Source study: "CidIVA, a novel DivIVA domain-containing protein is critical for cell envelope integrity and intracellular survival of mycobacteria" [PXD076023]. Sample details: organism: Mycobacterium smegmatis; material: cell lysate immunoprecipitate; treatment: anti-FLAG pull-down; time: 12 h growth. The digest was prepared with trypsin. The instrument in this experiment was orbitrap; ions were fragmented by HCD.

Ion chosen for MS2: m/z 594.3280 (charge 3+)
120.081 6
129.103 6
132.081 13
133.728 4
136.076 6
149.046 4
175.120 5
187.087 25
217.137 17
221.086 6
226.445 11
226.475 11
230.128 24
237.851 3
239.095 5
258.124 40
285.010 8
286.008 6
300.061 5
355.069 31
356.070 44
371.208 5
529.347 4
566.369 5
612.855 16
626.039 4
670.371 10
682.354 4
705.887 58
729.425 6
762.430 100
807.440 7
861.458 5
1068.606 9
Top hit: AWIADRPEIAEQLLR (0.99)
Calculated mass: 1779.9632 Da | Bond coverage: 8 of 14 | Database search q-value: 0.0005 | Order taken from the database: A1-W2, P7-I9, A10-E11, Q12-L14
Ion assignments: 175.120 y1 | 529.347 y4 | 729.425 y6 | 1068.606 y9 | 612.855 y10^2 | 670.371 y11^2 | 705.887 y12^2 | 762.430 y13^2 | 258.124 b2 | 371.208 b3 | 230.128 a2